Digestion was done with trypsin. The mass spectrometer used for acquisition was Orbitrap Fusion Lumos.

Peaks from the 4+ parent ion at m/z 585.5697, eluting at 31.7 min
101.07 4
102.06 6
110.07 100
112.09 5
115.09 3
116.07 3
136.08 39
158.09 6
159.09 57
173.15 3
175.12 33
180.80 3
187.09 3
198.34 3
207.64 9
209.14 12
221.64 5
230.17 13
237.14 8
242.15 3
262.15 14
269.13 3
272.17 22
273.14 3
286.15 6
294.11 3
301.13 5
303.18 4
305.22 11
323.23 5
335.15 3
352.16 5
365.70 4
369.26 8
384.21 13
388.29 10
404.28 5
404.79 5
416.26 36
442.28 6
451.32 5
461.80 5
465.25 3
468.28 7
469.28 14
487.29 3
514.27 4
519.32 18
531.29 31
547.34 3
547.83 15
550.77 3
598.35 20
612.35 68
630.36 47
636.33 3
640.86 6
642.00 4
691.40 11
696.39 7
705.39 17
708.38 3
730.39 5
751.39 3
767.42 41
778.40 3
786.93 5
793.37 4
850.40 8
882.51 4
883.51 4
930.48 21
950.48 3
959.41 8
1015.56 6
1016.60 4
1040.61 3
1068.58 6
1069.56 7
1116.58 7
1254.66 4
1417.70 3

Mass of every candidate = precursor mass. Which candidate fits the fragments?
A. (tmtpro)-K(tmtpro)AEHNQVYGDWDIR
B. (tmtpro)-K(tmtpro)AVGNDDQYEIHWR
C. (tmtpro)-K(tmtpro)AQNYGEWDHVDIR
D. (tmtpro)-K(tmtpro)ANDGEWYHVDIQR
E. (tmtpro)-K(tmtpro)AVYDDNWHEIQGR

D - (tmtpro)-K(tmtpro)ANDGEWYHVDIQR.

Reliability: confident
Labelled peaks: 175.12 = y1; 303.18 = y2; 416.26 = y3; 531.29 = y4; 630.36 = y5; 767.42 = y6; 384.21 = y6++; 930.48 = y7; 1116.58 = y8; 369.26 = b1++; 404.79 = b2++; 461.80 = b3++; 519.32 = b4++; 547.83 = b5++; 612.35 = b6++; 705.39 = b7++; 786.93 = b8++; 642.00 = b11+++; 158.09 = y1-NH3; 286.15 = y2-NH3; 696.39 = b7-H2O++; 778.40 = b8-NH3++; 209.14 = internal HV-CO; 237.14 = internal HV; 242.15 = internal IQ; 273.14 = internal YH-CO; 301.13 = internal YH; 352.16 = internal HVD; 465.25 = internal HVDI; 101.07 = Q immonium; 102.06 = E immonium; 110.07 = H immonium; 112.09 = R-NH3 immonium; 136.08 = Y immonium; 159.09 = W immonium; 305.22 = intact tag